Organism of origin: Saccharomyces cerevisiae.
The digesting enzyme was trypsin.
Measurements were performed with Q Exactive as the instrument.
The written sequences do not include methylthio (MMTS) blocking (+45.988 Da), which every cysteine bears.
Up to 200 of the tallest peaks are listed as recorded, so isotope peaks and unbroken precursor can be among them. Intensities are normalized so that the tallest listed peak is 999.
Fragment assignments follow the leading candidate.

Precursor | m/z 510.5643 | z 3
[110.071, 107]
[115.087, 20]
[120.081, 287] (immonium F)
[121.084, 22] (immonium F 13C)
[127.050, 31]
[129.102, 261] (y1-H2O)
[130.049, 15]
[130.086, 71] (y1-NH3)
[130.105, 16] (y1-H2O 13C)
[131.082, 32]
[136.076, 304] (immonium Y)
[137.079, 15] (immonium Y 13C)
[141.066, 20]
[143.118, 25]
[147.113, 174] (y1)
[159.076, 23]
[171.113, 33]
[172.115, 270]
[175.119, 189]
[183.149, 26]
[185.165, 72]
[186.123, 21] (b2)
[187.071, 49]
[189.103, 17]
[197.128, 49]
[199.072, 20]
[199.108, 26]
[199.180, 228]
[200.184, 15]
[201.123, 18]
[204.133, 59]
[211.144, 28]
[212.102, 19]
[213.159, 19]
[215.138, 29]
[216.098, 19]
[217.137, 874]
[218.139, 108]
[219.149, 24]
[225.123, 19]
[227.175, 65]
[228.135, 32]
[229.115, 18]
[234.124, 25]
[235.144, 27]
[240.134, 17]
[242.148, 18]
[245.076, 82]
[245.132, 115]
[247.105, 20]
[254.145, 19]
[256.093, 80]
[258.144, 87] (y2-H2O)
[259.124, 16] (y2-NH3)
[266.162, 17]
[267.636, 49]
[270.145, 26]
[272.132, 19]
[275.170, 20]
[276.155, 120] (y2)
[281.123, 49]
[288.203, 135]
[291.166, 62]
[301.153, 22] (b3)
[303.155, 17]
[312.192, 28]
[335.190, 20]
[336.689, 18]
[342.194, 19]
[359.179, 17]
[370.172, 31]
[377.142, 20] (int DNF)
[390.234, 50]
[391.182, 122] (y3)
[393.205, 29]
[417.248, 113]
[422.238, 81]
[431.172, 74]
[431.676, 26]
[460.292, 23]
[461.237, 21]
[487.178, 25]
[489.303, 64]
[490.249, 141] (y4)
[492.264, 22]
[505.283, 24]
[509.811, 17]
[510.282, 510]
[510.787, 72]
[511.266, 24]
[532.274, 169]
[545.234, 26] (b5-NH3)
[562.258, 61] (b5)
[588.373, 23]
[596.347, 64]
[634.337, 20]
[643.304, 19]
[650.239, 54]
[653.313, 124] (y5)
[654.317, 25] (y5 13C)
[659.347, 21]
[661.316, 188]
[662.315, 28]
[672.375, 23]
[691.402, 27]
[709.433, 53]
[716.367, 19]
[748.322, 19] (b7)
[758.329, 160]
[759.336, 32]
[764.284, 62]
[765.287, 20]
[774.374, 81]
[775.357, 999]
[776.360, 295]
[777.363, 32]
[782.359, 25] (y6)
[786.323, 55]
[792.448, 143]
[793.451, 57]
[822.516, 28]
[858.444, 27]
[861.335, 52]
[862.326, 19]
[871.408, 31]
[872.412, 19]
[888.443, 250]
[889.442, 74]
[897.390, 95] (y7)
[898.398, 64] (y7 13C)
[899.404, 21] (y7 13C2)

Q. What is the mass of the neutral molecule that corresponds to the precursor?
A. In daltons, 1528.671, from (m/z − 1.00728) × 3.

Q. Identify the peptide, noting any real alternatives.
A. GKDNFADEYVDEK
P(correct): 99%

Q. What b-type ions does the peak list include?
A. b2, b3, b5 and b7.

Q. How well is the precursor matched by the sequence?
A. Computed m/z 510.5633, giving +1.9 ppm error.

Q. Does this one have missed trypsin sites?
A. 1; cleavage was missed after K2.

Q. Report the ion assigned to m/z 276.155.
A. The peak at m/z 276.155 belongs to y2, i.e. the last 2 residues (EK), charge 1+.